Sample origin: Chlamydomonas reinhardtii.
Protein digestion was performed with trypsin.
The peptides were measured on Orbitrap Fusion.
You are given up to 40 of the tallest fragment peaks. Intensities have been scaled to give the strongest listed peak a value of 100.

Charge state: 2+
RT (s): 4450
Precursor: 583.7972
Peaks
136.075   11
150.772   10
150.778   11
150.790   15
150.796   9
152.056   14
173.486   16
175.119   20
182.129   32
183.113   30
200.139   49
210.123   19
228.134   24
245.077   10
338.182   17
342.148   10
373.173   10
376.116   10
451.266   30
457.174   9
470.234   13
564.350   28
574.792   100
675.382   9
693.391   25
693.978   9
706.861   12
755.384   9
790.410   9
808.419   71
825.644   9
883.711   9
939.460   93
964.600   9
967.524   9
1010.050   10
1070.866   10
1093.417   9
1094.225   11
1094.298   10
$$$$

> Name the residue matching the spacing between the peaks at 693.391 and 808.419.
The gap is 115.028, which matches aspartate (D), residue mass 115.027.

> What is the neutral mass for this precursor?
By the relation M = (m/z − 1.00728) × 2, M is 1165.580 Da.

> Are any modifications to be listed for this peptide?
No reportable modification.

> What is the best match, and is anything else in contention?
1. QVMDEIIYR, confident, 99%

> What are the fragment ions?
136.075 immonium Y; 175.119 y1; 200.139 a2; 210.123 b2-H2O; 228.134 b2; 245.077 internal DE; 338.182 y2; 342.148 b3-NH3; 376.116 internal MDE; 451.266 y3; 457.174 b4-NH3; 470.234 y7++; 564.350 y4; 574.792 p-H2O++; 675.382 y5-H2O; 693.391 y5; 790.410 y6-H2O; 808.419 y6; 939.460 y7

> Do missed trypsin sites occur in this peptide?
Count: 0.

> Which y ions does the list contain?
y1, y2, y3, y4, y5, y6 and y7.